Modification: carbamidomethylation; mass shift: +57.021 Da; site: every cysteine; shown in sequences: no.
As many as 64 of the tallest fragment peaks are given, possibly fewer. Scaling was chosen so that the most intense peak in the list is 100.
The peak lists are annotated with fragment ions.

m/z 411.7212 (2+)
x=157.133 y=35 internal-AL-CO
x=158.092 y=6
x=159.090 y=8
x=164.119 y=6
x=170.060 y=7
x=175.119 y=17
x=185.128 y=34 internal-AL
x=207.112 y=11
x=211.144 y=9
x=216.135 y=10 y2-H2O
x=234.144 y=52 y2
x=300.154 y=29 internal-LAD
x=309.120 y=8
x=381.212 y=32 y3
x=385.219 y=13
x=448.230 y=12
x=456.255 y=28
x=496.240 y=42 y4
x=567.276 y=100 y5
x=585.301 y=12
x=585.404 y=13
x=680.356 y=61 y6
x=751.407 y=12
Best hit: AALADFSK
Reliability: 0.99
Molecular formula: C37H59N9O12; Precursor error: -0.6 ppm; Bonds covered: 5 of 7; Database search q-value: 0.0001; Protein match: Ditrans,polycis-undecaprenyl-diphosphate synthase ((2E,6E)-farnesyl-diphosphate specific) (uppS, Q9HXY2); Position in protein: 224-231; Taxon: Pseudomonas aeruginosa; Observed mass: 821.428 Da; Order taken from the database: S7-K8

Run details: This sample is of Pseudomonas aeruginosa PAO1 origin. Recorded for this sample: material: cells; medium: M9 minimal medium; time: 16 h (mid-log phase). The enzyme used for digestion was trypsin. The instrument used was Q Exactive.